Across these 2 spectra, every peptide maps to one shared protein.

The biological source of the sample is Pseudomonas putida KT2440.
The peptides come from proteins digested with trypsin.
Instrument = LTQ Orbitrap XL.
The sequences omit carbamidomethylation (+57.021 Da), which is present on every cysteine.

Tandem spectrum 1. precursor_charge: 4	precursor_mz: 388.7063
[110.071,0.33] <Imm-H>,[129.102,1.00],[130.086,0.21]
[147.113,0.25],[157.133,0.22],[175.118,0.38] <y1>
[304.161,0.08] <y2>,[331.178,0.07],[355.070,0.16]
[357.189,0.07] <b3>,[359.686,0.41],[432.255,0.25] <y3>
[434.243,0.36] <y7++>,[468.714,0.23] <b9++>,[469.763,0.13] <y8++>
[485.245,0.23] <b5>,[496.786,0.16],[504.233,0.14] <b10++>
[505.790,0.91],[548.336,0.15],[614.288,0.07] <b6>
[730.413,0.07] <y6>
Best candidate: AREAGEAHNALKER
Confidence in the match: high, 99%

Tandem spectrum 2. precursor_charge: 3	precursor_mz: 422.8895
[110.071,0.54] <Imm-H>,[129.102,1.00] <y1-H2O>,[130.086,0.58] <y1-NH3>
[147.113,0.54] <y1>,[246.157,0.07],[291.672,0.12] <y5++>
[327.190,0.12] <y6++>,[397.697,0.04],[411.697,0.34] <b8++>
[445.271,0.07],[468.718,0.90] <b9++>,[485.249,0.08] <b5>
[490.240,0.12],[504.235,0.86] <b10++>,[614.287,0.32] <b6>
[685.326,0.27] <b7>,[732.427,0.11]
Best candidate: AREAGEAHNALK
Confidence in the match: high, 99%

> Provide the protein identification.
Nuclease SbcCD subunit C (sbcC, Q88LB1).

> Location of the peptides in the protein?
AREAGEAHNALK (208-219), AREAGEAHNALKER (208-221).

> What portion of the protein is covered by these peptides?
Of the 1214 residues in the protein, the peptides cover 14, or 1%.